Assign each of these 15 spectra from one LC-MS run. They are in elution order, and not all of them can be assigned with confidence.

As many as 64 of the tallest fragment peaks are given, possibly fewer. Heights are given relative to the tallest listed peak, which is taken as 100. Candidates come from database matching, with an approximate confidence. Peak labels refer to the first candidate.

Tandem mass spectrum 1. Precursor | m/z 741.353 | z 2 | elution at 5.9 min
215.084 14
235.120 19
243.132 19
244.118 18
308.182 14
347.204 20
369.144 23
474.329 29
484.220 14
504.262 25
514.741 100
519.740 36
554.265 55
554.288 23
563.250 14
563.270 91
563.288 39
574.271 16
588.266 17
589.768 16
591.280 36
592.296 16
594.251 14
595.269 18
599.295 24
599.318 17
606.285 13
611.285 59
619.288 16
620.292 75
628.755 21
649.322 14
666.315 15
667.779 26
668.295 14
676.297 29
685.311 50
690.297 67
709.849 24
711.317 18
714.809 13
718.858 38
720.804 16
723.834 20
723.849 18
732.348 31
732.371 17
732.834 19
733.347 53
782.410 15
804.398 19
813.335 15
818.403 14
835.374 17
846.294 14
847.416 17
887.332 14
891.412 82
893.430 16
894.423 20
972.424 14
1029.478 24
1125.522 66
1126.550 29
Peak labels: {"514.74": "y9++", "563.27": "y10++", "891.41": "y8", "620.29": "y11++", "1125.52": "y10", "611.29": "y11-H2O++", "554.27": "y10-H2O++", "563.29": "a5", "591.28": "b5", "732.35": "precursor-H2O++", "676.30": "y12-NH3++", "347.20": "y3", "732.83": "precursor-NH3++", "243.13": "b2", "574.27": "b5-NH3"}
Best match: LENPHGSQE(+14.02)ETAR
Confidence in the match: 15%
Other contenders: LENPHGSQEE(+14.02)TAR 15%
Precursor neutral mass: 1480.691 Da

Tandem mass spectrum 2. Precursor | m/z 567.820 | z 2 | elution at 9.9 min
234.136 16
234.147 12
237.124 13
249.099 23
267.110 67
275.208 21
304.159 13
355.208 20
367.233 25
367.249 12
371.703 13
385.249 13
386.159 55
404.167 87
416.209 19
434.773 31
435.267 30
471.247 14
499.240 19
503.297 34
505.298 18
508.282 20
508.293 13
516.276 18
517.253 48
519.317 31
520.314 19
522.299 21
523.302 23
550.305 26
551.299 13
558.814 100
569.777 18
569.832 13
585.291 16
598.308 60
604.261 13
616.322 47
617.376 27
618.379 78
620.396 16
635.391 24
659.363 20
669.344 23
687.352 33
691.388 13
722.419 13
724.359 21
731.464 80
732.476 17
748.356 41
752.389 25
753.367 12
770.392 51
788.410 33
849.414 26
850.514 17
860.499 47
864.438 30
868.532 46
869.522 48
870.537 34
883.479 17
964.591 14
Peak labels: nothing assigned
Best match: unknown
Precursor neutral mass: 1133.625 Da

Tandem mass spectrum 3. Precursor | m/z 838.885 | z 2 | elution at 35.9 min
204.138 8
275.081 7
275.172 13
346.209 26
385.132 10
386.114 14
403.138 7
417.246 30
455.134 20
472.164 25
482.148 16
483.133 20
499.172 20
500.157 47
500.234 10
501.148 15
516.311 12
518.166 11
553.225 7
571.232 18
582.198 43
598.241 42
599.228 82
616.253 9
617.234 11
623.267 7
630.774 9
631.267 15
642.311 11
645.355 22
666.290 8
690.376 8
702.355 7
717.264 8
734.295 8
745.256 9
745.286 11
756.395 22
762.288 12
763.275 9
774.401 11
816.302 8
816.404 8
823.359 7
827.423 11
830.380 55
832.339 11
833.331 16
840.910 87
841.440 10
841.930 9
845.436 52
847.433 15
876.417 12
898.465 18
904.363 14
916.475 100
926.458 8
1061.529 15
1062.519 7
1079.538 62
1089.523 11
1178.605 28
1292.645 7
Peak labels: nothing assigned
Best match: no peptide assigned
Precursor neutral mass: 1675.755 Da

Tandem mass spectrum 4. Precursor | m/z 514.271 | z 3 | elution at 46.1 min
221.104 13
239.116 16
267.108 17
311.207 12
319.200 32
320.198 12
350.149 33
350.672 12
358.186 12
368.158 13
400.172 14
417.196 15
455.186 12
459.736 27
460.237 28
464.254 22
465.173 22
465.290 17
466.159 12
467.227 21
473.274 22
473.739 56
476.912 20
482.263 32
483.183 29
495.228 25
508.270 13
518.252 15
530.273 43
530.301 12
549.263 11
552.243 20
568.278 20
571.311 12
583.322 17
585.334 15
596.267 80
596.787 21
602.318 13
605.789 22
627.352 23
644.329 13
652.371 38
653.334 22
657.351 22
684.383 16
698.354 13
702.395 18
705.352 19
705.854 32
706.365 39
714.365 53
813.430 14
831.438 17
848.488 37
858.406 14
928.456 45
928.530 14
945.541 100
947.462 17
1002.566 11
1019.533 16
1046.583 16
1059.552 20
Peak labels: {"945.54": "y9", "596.27": "b5", "473.74": "b9++", "714.37": "y13++", "928.46": "b9-H2O", "530.27": "b10++", "652.37": "y6", "848.49": "y8", "350.15": "EHT-H2O internal", "705.85": "y13-NH3++", "482.26": "y4", "319.20": "y3", "483.18": "DEHT internal", "495.23": "b4", "627.35": "PLT(-18.01)GLY internal", "473.27": "y9++", "464.25": "y4-H2O", "653.33": "b12-H2O++", "467.23": "a4", "1059.55": "b10", "568.28": "a5", "705.35": "y13-H2O++", "583.32": "y11-H2O++", "267.11": "EH internal", "239.12": "HT internal", "1046.58": "y10", "928.53": "y9-NH3", "368.16": "EHT internal", "508.27": "precursor-H2O+++", "221.10": "HT-H2O internal"}
Best match: LDEHTPLT(-18.01)GLYTAK
Confidence in the match: 85%
Modified residues: dehydration on T8
Monoisotopic mass: 1539.7933 Da
Matched intensity: 62%
Precursor neutral mass: 1539.791 Da

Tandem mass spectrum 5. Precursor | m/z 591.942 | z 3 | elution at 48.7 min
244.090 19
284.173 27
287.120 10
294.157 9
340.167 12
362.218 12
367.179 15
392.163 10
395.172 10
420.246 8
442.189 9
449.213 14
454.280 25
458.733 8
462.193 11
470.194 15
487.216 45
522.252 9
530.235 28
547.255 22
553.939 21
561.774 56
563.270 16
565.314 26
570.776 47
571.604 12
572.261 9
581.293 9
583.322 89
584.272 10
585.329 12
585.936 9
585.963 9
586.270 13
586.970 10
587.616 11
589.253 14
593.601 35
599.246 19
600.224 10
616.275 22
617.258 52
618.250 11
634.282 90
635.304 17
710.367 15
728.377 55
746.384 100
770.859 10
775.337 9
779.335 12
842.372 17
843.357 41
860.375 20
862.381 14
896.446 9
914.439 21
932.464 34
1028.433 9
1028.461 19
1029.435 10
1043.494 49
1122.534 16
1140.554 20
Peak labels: {"746.38": "y6", "634.28": "b5", "583.32": "y5", "561.77": "y9-H2O++", "728.38": "y6-H2O", "617.26": "b5-NH3", "1043.49": "y8", "570.78": "y9++", "487.22": "b4", "932.46": "y7", "284.17": "y2", "565.31": "y5-H2O", "454.28": "y4", "616.28": "b5-H2O", "1140.55": "y9", "1028.46": "b8", "842.37": "b7", "635.30": "y10-H2O++", "1122.53": "y9-H2O", "470.19": "b4-NH3", "586.27": "precursor-NH3+++", "340.17": "b3-H2O", "395.17": "PE(-18.01)W internal", "522.25": "y8++", "585.94": "precursor-H2O+++"}
Best match: DKNEFPE(-18.01)WYEGLHK
Confidence in the match: 70%
Other contenders: DKNEFPEWYE(-18.01)GLHK 10%
Precursor neutral mass: 1772.804 Da

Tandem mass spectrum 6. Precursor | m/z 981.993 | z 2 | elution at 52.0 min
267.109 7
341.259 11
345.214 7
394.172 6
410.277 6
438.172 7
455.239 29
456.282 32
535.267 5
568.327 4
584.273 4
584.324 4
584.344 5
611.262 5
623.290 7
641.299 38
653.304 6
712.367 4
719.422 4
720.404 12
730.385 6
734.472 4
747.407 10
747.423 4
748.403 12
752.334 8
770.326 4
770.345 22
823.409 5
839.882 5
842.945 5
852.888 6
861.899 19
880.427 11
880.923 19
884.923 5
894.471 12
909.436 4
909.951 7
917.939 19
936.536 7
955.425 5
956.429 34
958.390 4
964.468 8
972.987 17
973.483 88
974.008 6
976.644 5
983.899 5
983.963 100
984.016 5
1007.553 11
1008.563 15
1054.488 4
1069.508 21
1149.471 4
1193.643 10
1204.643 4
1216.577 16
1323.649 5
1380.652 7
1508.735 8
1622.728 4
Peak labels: {"973.48": "precursor-NH3++", "641.30": "y6", "956.43": "y8", "456.28": "b4", "455.24": "y4", "770.35": "y7", "1069.51": "y9", "880.92": "b14++ iso1", "917.94": "y15++", "972.99": "precursor-H2O++", "1216.58": "y10", "894.47": "b7", "880.43": "b14++", "341.26": "b3", "1007.55": "b8", "747.41": "b6", "1193.64": "b9", "1508.74": "b12", "752.33": "y7-H2O", "438.17": "GEHN internal", "267.11": "EH internal", "623.29": "y6-H2O", "852.89": "y14-NH3++", "730.39": "b6-NH3", "535.27": "y9++", "823.41": "b13++", "584.34": "b5", "584.27": "y5", "909.44": "y15-NH3++", "1622.73": "y13"}
Best match: KLVN(+0.98)QYFLWEGEHNGK
Confidence in the match: 98%
Modified residues: deamidation on N4
Monoisotopic mass: 1961.9636 Da
Matched intensity: 61%
Precursor neutral mass: 1961.971 Da

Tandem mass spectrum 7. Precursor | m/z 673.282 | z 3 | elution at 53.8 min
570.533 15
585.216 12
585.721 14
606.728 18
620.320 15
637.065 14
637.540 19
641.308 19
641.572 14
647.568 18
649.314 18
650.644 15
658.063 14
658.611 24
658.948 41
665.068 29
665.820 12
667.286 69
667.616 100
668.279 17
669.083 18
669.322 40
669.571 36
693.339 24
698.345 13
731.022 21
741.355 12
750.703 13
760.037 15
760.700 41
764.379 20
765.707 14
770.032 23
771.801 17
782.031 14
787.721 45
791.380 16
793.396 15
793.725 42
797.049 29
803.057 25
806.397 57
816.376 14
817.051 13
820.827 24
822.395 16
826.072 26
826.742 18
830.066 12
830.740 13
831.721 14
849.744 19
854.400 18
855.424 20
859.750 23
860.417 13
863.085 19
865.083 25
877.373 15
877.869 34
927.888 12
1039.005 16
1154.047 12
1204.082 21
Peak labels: {"667.62": "precursor-NH3+++", "667.29": "precursor-H2O+++", "806.40": "y6", "820.83": "y13++", "606.73": "b10++", "877.37": "y14++", "620.32": "y5", "927.89": "y15++"}
Best match: YTIVDDNHTDWVSC(+57.02)VR, carrying a calcium ion in place of two protons (+37.947 Da) at an undetermined site
Confidence in the match: 40%
Precursor neutral mass: 2016.824 Da

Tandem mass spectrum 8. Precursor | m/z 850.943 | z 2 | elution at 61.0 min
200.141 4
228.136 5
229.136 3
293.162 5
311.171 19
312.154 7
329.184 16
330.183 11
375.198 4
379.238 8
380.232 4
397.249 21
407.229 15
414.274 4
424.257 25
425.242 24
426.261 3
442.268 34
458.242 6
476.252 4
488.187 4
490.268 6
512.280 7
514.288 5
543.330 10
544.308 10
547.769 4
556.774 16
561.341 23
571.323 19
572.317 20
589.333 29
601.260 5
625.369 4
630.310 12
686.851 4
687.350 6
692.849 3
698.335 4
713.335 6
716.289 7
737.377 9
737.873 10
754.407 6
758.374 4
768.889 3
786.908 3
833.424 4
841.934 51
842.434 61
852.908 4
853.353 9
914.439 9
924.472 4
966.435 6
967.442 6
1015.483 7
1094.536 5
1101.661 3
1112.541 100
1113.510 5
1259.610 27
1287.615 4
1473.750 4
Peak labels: {"1112.54": "y9", "842.43": "precursor-NH3++", "841.93": "precursor-H2O++", "442.27": "b4", "589.33": "b5", "1259.61": "y10", "424.26": "b4-H2O", "425.24": "b4-NH3", "561.34": "a5", "397.25": "y3", "572.32": "b5-NH3", "571.32": "b5-H2O", "311.17": "b3-H2O", "556.77": "y9++", "329.18": "b3", "630.31": "y10++", "737.87": "y12++ iso1", "737.38": "y12++", "914.44": "y7", "1015.48": "y8", "716.29": "PTC(+57.02)EVD(+14.02) internal", "312.15": "b3-NH3", "754.41": "y6", "687.35": "y11++ iso1", "1094.54": "y9-H2O", "228.14": "b2", "1473.75": "y12", "414.27": "a4", "625.37": "y5", "380.23": "y3-NH3", "1287.62": "b11-NH3", "686.85": "y11++", "200.14": "a2", "547.77": "y9-H2O++", "768.89": "b13-H2O++", "786.91": "y13++"}
Best match: QVTLFPTC(+57.02)EVD(+14.02)HLK
Confidence in the match: 50%
Other contenders: QVTLFPTC(+57.02)E(+14.02)VDHLK 25%
Precursor neutral mass: 1699.871 Da

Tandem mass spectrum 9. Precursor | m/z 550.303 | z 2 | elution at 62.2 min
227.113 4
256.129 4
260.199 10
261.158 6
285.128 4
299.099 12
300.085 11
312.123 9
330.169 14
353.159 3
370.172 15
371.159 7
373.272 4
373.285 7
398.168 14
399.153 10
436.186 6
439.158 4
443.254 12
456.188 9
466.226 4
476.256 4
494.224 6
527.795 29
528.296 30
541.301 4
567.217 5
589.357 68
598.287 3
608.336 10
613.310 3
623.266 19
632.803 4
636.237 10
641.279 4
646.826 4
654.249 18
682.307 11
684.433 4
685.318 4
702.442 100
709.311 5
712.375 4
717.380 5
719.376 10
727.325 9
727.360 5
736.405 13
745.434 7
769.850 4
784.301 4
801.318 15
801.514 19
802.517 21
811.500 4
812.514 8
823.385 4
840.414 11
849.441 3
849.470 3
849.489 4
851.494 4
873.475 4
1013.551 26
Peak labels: {"702.44": "y6", "589.36": "y5", "801.51": "y7", "370.17": "a4", "398.17": "b4", "330.17": "LSE internal", "299.10": "b3", "443.25": "LSEL internal", "840.41": "b8", "260.20": "y2", "727.33": "b7", "373.29": "y3", "494.22": "b5-NH3", "709.31": "b7-H2O", "541.30": "precursor-H2O++", "684.43": "y6-H2O", "823.39": "b8-NH3", "598.29": "b6"}
Best match: NS(-18.01)DVLSELIK
Confidence in the match: 50%
Other contenders: NSD(-18.01)VLSELIK 35%
Precursor neutral mass: 1098.591 Da

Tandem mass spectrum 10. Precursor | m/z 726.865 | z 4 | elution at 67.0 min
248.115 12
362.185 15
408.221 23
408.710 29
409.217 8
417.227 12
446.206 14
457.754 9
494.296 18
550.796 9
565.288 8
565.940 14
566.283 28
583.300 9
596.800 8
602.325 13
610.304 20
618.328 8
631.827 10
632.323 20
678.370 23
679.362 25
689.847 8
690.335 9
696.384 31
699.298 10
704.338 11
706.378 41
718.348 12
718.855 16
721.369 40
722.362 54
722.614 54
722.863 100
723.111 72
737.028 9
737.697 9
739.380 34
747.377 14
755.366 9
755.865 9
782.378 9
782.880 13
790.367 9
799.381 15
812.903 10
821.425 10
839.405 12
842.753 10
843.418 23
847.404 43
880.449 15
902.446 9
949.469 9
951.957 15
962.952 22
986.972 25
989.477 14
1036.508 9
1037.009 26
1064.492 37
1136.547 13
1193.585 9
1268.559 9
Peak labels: {"722.86": "precursor-NH3++++ iso1", "723.11": "precursor-NH3++++ iso2", "722.36": "precursor-H2O++++", "722.61": "precursor-NH3++++", "1064.49": "y9", "696.38": "b6", "408.71": "b7-NH3++", "566.28": "b5-NH3", "986.97": "y17++", "679.36": "b6-NH3", "678.37": "b6-H2O", "408.22": "b7-H2O++", "632.32": "b11-NH3++", "362.19": "b3-NH3", "880.45": "y23+++", "747.38": "y13++", "417.23": "b7++", "248.12": "b2-H2O", "812.90": "y14++", "842.75": "y22+++", "631.83": "b11-H2O++", "1036.51": "y18++", "457.75": "b8-H2O++", "737.03": "y19+++", "583.30": "b5", "596.80": "y10++", "565.29": "b5-H2O"}
Best match: QHIFGLHVANYMTSLKE(+14.02)ENPD(+14.02)AYAK
Confidence in the match: 15%
Other contenders: QHIFGLHVANYMTSLKEE(+14.02)NPD(+14.02)AYAK 15%; QHIFGLHVANYMTSLKE(+14.02)E(+14.02)NPDAYAK 10%
Precursor neutral mass: 2903.431 Da

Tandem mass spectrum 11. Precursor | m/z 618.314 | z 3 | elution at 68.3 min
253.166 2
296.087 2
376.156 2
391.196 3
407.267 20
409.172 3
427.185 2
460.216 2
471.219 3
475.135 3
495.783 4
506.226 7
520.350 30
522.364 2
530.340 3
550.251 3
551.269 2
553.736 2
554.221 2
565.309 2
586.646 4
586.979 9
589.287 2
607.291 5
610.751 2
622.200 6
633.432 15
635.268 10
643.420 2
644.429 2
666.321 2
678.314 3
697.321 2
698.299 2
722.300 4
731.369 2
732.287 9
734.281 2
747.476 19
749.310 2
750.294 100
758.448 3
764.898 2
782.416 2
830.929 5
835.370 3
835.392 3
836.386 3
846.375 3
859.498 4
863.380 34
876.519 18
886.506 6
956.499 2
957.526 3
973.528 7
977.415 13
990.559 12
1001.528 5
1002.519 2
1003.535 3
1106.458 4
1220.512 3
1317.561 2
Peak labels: nothing assigned
Best match: no reliable match
Precursor neutral mass: 1851.920 Da

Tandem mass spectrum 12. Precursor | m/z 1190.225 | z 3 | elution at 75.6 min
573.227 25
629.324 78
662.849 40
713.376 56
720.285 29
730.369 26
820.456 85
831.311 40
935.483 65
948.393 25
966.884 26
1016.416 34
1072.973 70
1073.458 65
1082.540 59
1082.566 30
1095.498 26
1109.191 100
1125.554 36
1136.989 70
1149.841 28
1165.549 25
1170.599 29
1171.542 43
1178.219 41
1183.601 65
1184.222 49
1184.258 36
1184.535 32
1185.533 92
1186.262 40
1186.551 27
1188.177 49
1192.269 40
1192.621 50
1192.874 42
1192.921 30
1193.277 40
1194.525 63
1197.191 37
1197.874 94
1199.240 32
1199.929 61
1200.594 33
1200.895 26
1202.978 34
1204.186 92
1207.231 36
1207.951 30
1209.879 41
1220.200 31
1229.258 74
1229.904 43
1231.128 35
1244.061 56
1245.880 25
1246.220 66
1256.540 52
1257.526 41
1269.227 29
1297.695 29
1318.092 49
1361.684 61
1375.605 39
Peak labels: {"820.46": "y7", "1072.97": "b19++", "1136.99": "b20++", "935.48": "y8", "1183.60": "y10", "1082.54": "y9", "1244.06": "b22++", "1184.22": "precursor-H2O+++", "831.31": "b7-H2O", "1231.13": "y22++", "1184.54": "b21-H2O++", "720.29": "b6", "573.23": "b5-H2O", "948.39": "b8"}
Best match: DNPTYQ(+0.98)EVC(+57.02)TGNTKHAEVVQITFDPQTIAYK
Confidence in the match: 80%
Other contenders: DN(+0.98)PTYQEVC(+57.02)TGNTKHAEVVQITFDPQTIAYK 5%
Precursor neutral mass: 3567.653 Da

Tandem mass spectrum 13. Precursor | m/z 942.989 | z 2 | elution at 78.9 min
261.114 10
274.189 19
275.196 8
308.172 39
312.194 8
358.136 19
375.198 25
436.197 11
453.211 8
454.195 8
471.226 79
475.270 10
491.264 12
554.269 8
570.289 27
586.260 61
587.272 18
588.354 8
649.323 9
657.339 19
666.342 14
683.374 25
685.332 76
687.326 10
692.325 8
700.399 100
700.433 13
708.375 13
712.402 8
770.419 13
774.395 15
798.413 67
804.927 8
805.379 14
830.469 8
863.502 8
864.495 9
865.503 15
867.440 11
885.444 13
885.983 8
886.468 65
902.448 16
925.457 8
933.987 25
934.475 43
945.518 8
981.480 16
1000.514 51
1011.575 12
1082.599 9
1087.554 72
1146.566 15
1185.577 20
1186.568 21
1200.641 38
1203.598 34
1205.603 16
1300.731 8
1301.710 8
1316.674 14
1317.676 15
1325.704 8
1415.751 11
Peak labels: {"700.40": "y6", "471.23": "b4", "685.33": "b6", "1087.55": "y9", "798.41": "b7", "886.47": "y7", "586.26": "b5", "1000.51": "y8", "934.48": "precursor-NH3++", "1200.64": "y10", "933.99": "precursor-H2O++", "683.37": "y6-NH3", "1185.58": "b10", "657.34": "a6", "274.19": "y2", "981.48": "b9-H2O", "770.42": "a7", "885.44": "b8", "867.44": "b8-H2O"}
Best match: GH(+15.99)IFDVLSNWPITDVR
Confidence in the match: 30%
Precursor neutral mass: 1883.963 Da

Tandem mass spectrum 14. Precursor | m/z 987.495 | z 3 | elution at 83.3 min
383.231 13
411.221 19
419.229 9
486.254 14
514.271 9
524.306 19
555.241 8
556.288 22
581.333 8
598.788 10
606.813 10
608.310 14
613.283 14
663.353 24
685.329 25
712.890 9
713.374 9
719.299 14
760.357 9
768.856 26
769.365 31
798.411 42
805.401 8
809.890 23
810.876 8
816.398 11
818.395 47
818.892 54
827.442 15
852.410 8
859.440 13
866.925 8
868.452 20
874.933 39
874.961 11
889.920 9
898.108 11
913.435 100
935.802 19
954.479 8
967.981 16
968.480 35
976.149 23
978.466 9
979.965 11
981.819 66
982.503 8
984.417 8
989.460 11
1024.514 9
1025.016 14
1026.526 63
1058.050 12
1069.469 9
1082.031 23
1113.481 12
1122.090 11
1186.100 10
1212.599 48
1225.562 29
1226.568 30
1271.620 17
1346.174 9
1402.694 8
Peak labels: {"913.44": "y8", "981.82": "precursor-NH3+++", "1026.53": "y9", "818.89": "b15++ iso1", "1212.60": "y10", "818.40": "b15++", "798.41": "y7", "874.93": "b16++", "968.48": "y25+++", "1226.57": "b11 iso1", "1225.56": "b11", "768.86": "b14++", "685.33": "y6", "663.35": "y11++", "809.89": "b15-NH3++", "1082.03": "b19++", "556.29": "y5", "868.45": "y15++", "411.22": "PVDV internal", "524.31": "PVDVI internal", "1271.62": "b22++", "967.98": "b17++", "719.30": "b7", "613.28": "b11++", "1025.02": "b18++ iso1", "859.44": "y15-H2O++", "1186.10": "y20++", "606.81": "y10++", "760.36": "b14-NH3++", "419.23": "y4", "712.89": "y12++", "1024.51": "b18++", "1402.69": "y24++", "984.42": "b9"}
Best match: GVNN(+0.98)GFEQHQIPVDVIWLDIEHTNGK
Confidence in the match: 80%
Other contenders: GVN(+0.98)NGFEQHQIPVDVIWLDIEHTNGK 10%
Precursor neutral mass: 2959.463 Da

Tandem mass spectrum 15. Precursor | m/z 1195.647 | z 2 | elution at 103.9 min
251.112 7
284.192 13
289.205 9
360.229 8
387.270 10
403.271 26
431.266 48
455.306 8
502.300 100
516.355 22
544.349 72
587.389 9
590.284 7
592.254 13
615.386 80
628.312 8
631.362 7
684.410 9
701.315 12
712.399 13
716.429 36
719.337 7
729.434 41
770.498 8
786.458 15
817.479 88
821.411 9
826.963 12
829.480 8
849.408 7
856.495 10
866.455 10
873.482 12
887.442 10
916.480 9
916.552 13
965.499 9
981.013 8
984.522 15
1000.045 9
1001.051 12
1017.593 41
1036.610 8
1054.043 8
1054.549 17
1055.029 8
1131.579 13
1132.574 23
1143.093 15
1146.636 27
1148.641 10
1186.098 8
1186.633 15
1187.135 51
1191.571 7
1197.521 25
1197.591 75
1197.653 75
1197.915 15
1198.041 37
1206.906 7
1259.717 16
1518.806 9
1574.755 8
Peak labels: nothing assigned
Best match: unassigned
Precursor neutral mass: 2389.279 Da

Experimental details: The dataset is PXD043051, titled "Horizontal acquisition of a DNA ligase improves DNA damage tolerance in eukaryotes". The sample was prepared from Adineta vaga. Recorded for this sample: material: whole animal soluble protein extract. The proteins underwent trypsin digestion. Spectra from timsTOF Pro.